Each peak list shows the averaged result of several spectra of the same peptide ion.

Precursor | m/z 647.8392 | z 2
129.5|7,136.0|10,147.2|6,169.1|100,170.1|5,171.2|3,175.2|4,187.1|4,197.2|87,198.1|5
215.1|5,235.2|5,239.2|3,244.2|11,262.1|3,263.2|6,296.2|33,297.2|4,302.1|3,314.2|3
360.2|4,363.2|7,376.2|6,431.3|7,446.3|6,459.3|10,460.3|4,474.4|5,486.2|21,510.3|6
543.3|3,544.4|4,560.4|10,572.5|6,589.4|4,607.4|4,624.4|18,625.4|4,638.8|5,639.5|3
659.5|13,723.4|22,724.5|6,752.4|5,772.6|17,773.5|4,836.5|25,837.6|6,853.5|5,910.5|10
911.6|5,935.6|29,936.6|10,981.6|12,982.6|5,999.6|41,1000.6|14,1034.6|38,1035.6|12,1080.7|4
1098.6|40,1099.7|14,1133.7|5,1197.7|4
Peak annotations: 136.0 -> Y immonium, 147.2 -> y1, 169.1 -> a2, 197.2 -> b2, 296.2 -> b3, 363.2 -> y3, 431.3 -> a4, 459.3 -> b4, 460.3 -> b4 isotope, 510.3 -> y4, 544.4 -> a5, 572.5 -> b5, 607.4 -> y5-NH3, 624.4 -> y5, 625.4 -> y5 isotope, 638.8 -> prec-H2O++, 723.4 -> y6, 724.5 -> y6 isotope, 836.5 -> y7, 837.6 -> y7 isotope, 981.6 -> y8-H2O, 999.6 -> y8, 1000.6 -> y8 isotope, 1080.7 -> y9-H2O, 1098.6 -> y9, 1099.7 -> y9 isotope, 1197.7 -> y10
Rank 1: PVVYLVNM[+15.9949]SEK - very high
Modifications: oxidation on M8 | Calculated monoisotopic mass: 1293.6639 Da | Intensity explained: 63%

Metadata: The analysed material came from Zea mays. Fragment ions were generated by HCD. Fragment m/z values are accurate only to about 0.5.